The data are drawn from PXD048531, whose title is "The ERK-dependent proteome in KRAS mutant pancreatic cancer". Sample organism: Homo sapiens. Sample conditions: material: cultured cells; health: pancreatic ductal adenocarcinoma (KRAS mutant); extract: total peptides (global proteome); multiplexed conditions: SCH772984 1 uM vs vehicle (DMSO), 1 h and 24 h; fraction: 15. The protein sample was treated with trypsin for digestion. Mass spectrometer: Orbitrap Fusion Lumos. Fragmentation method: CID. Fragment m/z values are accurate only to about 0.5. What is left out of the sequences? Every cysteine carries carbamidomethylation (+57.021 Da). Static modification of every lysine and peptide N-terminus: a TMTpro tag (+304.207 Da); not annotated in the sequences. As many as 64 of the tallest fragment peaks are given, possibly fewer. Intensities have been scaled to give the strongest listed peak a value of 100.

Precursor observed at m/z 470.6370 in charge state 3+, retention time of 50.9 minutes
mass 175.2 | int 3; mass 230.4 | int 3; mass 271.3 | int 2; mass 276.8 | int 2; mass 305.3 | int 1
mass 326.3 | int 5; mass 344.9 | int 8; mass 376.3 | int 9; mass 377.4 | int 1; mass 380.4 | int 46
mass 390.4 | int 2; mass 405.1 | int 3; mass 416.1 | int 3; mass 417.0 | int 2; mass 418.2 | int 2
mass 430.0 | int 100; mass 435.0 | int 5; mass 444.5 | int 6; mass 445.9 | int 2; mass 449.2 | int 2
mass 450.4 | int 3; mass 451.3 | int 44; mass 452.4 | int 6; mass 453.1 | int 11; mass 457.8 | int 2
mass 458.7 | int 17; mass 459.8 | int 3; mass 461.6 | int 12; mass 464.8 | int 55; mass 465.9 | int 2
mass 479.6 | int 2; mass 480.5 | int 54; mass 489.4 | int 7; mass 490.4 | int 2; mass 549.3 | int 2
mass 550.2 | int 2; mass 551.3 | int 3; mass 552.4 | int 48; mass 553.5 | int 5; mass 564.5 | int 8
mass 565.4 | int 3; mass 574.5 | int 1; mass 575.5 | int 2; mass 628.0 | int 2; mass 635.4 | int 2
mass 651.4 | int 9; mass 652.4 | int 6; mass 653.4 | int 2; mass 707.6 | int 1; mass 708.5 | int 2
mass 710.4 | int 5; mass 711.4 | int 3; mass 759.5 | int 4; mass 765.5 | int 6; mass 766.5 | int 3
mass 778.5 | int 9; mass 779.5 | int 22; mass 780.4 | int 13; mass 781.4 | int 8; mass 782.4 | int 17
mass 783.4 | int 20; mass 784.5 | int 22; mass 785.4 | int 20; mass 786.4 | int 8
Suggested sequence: IAAQAVTK
Match confidence: highly likely
Other possibilities: n/a
Neutral mass: 1408.889 Da; Order not shown by the fragments: A3-Q4
Identified fragments:
451.3: y1
552.4: y2
651.4: y3
461.6: y6^2
418.2: b1
489.4: b2
344.9: b4^2
759.5: b5
380.4: b5^2
430.0: b6^2
480.5: b7^2
390.4: a1
464.8: precursor-H2O^3
452.4: y1+i
490.4: b2+i
553.5: y2+i